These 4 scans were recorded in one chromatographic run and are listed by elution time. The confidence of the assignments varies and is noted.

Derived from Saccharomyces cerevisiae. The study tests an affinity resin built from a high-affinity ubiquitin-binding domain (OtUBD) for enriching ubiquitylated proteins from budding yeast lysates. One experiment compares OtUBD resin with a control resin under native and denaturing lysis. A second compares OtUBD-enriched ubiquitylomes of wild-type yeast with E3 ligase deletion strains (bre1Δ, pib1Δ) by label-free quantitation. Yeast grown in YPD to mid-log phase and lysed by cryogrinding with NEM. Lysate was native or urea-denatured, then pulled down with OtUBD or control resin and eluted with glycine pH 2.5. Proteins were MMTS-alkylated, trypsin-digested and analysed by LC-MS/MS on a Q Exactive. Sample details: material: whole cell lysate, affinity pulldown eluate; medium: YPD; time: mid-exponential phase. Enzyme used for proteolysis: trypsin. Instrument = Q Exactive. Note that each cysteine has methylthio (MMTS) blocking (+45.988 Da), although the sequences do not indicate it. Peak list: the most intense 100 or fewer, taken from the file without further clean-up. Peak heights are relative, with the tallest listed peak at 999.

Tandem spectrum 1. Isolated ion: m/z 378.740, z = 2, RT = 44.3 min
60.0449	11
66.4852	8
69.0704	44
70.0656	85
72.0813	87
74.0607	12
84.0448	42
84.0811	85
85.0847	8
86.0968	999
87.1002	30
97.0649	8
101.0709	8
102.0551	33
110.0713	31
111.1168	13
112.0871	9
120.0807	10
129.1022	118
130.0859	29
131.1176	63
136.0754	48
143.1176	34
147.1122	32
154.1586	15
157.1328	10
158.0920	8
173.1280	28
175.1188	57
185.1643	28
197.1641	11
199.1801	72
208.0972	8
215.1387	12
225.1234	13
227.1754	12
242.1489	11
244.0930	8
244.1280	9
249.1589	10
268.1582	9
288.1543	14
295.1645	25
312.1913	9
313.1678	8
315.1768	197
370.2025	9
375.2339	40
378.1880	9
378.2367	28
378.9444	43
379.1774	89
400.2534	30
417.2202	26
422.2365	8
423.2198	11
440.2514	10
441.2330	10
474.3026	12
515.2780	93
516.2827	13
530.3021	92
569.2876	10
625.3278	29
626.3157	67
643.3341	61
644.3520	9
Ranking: no peptide assigned
Precursor neutral mass: 755.465 Da

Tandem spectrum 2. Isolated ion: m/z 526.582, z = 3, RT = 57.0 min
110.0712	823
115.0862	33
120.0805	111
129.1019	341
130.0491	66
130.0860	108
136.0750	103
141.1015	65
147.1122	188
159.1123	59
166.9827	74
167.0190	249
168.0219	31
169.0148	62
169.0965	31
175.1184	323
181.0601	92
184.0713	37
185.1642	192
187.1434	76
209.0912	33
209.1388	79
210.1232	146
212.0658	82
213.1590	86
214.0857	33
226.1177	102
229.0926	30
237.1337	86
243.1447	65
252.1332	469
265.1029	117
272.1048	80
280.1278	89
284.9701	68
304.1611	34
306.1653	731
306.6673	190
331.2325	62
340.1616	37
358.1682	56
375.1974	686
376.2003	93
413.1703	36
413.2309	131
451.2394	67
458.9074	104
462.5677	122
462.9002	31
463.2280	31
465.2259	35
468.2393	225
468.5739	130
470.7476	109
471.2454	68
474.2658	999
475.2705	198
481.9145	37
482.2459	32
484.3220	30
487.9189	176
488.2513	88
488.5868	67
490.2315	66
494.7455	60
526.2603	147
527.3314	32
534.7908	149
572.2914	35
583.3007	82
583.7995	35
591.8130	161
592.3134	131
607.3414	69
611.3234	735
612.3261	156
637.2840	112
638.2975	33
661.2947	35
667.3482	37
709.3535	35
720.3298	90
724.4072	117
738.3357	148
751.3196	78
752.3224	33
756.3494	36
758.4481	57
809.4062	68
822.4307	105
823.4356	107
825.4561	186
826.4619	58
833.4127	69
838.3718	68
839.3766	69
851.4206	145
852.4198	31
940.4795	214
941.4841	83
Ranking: unknown
Precursor neutral mass: 1576.724 Da

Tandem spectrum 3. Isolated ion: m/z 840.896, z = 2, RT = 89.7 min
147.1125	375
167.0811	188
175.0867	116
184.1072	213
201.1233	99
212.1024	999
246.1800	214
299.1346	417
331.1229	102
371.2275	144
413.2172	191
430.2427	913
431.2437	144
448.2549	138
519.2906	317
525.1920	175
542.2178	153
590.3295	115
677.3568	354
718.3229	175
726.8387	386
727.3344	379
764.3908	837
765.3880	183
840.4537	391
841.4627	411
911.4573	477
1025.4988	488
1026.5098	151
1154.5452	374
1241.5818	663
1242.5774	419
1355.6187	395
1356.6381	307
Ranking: no confident match
Precursor neutral mass: 1679.777 Da

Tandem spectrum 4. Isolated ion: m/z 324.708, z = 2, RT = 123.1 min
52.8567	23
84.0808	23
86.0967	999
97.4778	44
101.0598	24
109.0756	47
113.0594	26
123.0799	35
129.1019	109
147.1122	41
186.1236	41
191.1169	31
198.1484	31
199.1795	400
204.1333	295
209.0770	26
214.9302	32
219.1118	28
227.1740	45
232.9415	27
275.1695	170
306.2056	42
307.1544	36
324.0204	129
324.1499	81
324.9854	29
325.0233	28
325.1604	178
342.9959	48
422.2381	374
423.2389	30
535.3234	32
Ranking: not identified
Precursor neutral mass: 647.401 Da